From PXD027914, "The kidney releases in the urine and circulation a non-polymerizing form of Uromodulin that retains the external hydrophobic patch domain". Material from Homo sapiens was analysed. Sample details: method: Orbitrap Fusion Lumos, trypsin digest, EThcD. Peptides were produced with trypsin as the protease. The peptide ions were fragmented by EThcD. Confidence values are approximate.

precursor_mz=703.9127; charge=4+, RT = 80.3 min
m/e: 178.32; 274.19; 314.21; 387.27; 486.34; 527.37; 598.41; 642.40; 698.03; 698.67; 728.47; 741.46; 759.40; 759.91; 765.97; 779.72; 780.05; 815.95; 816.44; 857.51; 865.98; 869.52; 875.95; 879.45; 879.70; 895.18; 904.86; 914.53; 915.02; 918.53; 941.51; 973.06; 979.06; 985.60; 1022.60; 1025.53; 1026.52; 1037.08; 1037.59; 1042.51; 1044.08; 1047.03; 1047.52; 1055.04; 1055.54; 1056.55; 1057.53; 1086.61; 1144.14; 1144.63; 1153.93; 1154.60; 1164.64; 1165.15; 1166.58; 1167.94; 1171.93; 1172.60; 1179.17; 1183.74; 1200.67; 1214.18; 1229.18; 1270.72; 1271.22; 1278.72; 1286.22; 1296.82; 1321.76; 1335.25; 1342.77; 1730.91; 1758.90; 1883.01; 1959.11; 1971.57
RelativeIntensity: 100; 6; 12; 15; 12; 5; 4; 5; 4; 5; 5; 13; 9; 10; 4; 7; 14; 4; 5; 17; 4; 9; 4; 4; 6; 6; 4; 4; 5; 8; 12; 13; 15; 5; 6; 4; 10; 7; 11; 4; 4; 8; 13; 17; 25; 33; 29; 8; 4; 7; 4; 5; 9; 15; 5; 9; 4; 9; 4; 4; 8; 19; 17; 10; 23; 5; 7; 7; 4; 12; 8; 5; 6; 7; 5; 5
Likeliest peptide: KQLVEIEKVVLHPNYHQVDIGLIK, probability 90%
Mods: none
Molecular formula: C130H214N34O35
Calculated monoisotopic mass: 2811.6011 Da
Share of listed intensity explained: 42%
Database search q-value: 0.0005
From protein: Haptoglobin-related protein (HPR, P00739)
Neutral mass: 2811.622 Da
Residues whose order the peaks leave open: E5-I6, H12-P13, N14-Y15
Labelled peaks:
274.19: c2
387.27: c3
486.34: c4
527.37: z5
642.40: z6
728.47: c6
741.46: z7
759.40: z13^2
759.91: z13^2+i
765.97: c13^2
815.95: z14^2
816.44: z14^2+i
857.51: c7
869.52: z8
895.18: c23^3
915.02: z16^2
973.06: c16^2
979.06: z17^2
985.60: c8
1022.60: y9
1037.08: c17^2
1037.59: c17^2+i
1086.61: c18^2
1144.14: c19^2
1164.64: z20^2
1165.15: z20^2+i
1183.74: c10
1200.67: c20^2
1214.18: z21^2
1229.18: c21^2
1270.72: z22^2
1271.22: z22^2+i
1278.72: y22^2
1296.82: c11
1342.77: y23^2